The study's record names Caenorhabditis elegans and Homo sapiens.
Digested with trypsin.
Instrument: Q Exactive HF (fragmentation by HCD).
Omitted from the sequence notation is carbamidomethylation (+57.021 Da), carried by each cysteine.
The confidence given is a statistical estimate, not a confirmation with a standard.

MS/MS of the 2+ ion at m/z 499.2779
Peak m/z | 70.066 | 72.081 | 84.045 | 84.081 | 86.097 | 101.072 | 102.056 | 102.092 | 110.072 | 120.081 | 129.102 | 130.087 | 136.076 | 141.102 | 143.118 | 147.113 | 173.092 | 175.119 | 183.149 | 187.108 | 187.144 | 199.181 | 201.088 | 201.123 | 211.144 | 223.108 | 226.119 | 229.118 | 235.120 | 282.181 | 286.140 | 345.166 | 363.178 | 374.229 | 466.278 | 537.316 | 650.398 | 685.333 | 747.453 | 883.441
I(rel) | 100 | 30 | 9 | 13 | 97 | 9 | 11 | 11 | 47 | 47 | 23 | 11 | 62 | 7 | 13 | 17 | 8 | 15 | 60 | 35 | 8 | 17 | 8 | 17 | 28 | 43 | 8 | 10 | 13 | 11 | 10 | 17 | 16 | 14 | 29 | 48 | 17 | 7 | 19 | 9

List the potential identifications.
SYPIAPPRP
Estimated confidence: confident

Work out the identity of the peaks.
70.066 [imm. P] | 86.097 [imm. L/I] | 136.076 [imm. Y] | 183.149 [int(PI-28)] | 211.144 [int(PI)] | 223.108 [a2] | 282.181 [int(PIA)] | 374.229 [y7(2+)] | 466.278 [y4] | 537.316 [y5] | 650.398 [y6] | 747.453 [y7]

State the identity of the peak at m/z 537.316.
For m/z 537.316, the assignment is y5: the last 5 residues (APPRP), charge 1+.

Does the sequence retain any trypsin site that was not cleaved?
No, none.

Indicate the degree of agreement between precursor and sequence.
That is an error of +2.0 ppm, since the calculated m/z is 499.2769.

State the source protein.
Small ribosomal subunit protein bS6m (mrps-6, O61791, Caenorhabditis elegans), residues 154 to 162.